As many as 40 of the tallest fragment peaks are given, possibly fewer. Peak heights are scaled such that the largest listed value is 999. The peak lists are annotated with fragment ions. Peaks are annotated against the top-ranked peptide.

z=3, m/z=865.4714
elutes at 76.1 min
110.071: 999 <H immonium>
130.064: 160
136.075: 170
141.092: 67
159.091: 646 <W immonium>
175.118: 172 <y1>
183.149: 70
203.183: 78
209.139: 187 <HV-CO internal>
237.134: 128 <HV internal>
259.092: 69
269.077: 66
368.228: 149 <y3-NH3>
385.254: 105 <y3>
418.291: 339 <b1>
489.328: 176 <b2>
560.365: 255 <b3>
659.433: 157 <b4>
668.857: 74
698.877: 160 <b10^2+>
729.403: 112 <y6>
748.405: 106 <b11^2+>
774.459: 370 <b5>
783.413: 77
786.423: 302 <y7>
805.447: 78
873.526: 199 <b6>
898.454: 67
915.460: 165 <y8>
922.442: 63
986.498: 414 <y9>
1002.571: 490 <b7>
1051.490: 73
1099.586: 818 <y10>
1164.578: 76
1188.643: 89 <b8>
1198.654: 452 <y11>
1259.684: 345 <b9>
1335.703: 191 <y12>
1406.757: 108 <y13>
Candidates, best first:
* [+304.2054]-LAAVDVEWAHVLAEGWASPLR (very strong, 99%)
Modified residues: an iTRAQ 8-plex tag on the N-terminus
Error: -1.4 ppm
Matched intensity: 87%
Bond coverage: 17 of 20
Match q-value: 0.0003
Stretches of unproven order: W16-S18, P19-L20

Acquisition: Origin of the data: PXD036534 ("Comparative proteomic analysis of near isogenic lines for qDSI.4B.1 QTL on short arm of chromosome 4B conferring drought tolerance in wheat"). The specimen is from Triticum aestivum. Sample details: strain: near-isogenic line pair qDSI.4B.1-8; material: flag leaf; time: 7 days after anthesis; fraction: 8. The proteins had been digested by trypsin. The instrument used was Q Exactive HF.